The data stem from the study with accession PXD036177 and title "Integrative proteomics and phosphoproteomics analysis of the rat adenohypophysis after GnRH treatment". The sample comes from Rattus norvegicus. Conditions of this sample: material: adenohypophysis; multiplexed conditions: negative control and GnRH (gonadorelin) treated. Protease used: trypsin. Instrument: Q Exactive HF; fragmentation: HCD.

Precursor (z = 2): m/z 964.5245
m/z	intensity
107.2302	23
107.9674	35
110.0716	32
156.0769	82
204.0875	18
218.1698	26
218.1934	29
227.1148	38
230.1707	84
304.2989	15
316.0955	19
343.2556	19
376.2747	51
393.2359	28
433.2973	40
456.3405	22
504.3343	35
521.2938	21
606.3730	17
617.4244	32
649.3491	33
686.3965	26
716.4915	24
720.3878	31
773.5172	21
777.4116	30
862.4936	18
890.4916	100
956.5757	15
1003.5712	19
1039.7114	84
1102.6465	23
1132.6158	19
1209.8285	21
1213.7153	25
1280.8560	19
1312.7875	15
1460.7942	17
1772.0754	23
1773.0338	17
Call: (tmt)-LIFGIDDESLQQIAH
Assignment confidence: very strong
Lower-ranked matches: none
Theoretical neutral mass: 1927.0254 Da | Share of listed intensity explained: 28% | Bonds covered: 8 of 14 | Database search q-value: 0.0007 | Protein match: Immunity-related GTPase family M protein (Irgm, Q6AYC2) | Protein's organism: Rattus norvegicus | Termini: one end was not made by the enzyme | Order not shown by the fragments: F3-I5, S9-Q11, Q12-I13
Peak identities:
mz,ion
156.0769,y1
227.1148,y2
343.2556,b1
456.3405,b2
773.5172,b5
1003.5712,b7
1132.6158,b8
1460.7942,b11
110.0716,immonium H
230.1707,tag ion